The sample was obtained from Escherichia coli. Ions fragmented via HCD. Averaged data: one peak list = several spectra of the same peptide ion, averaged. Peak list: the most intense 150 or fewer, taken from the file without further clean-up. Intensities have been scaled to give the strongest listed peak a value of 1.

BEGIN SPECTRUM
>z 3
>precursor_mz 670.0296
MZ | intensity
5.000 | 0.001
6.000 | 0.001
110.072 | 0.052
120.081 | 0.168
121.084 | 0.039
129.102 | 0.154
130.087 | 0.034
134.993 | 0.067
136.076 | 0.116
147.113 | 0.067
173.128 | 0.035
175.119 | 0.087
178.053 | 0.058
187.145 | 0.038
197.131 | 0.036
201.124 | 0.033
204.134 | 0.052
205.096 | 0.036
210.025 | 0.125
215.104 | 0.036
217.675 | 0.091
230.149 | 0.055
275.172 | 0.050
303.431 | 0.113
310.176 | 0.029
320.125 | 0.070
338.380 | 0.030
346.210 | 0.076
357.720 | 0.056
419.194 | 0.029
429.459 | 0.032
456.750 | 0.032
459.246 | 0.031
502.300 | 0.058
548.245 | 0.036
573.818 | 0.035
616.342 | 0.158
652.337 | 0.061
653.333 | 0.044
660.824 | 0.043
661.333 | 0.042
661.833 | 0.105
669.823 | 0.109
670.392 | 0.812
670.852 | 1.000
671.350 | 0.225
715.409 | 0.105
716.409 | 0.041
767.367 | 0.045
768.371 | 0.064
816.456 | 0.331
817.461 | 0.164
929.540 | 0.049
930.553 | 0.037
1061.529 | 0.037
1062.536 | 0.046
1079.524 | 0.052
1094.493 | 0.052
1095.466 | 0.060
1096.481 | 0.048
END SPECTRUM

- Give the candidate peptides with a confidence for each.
  TKATVSVSGM[+15.9949]TITVNGVAAGK
Match confidence: secure, 99%

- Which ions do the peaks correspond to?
  147.113 y1+, 204.134 y2+, 275.172 y3+, 346.210 y4+, 502.300 y6+, 616.342 y7+, 715.409 y8+, 816.456 y9+, 929.540 y10+, 230.149 b2+, 129.102 y1-H2O+, 130.087 y1-NH3+, 652.337 y14-H2O++, 1061.529 b11-H2O+, 419.194 internal GM[+15.9949]TI, 716.409 y8+ iso1, 817.461 y9+ iso1, 930.553 y10+ iso1, 1062.536 b11-H2O+ iso1

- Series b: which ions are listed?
  b2.

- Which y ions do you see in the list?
  y1, y2, y3, y4, y6, y7, y8, y9 and y10.